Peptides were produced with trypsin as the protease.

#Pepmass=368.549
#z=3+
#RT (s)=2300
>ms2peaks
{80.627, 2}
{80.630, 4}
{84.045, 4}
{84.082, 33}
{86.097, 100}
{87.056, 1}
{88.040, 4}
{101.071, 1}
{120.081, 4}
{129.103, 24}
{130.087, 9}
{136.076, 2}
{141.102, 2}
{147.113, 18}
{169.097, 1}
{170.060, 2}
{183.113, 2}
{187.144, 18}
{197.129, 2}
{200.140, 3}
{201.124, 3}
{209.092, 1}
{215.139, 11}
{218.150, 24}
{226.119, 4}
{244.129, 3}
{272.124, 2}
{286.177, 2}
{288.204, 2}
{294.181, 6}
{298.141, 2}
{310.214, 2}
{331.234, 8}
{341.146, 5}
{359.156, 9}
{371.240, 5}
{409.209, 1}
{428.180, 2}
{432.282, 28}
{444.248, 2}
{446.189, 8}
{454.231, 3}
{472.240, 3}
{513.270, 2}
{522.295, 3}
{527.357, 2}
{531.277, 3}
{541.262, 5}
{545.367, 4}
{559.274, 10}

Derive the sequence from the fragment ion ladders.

The neutral mass of the precursor (m/z 368.549, 3+) is 1102.625 Da.

Start at 19.018 (water plus a proton) and follow the y series from the C-terminus:
y1 147.113: +128.095 = K
y2 218.150: +71.037 = A
y3 331.234: +113.084 = L/I
y4 432.282: +101.048 = T
y5 545.367: +113.085 = L/I
Going from the last y ion to the whole peptide (MH+): 558.27 = residues not identified by this step

b series, read from the N-terminus, beginning at a proton (1.007):
b2 244.129: +243.122 = a mass that would fit D + K, or R + S
b3 359.156: +115.027 = D
b4 446.189: +87.033 = S
b5 559.274: +113.085 = L/I

That gives [243.122]DSLLTLAK; these steps do not settle the rest. Leu and Ile weigh the same, so both are written L.

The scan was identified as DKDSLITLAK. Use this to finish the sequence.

243.122: DK, 243.122 by calculation
Total: 1102.623 Da calculated, 1102.625 Da from the precursor.

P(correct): 0.99
Assigned peaks: 86.097 (imm(L/I)), 84.082 (imm(K-17)), 432.282 (y4), 129.103 (y1-18), 218.150 (y2), 187.144 (internal IT-28), 147.113 (y1), 215.139 (internal IT), 559.274 (b5), 130.087 (y1-17), 359.156 (b3), 446.189 (b4), 331.234 (y3), 541.262 (b5-18), 341.146 (b3-18), 545.367 (y5), 88.040 (a1), 226.119 (b2-18), 200.140 (y2-18), 244.129 (b2), 531.277 (a5), 201.124 (y2-17), 527.357 (y5-18), 428.180 (b4-18), 197.129 (internal IT-18), 286.177 (internal TLA), 444.248 (internal KDSL)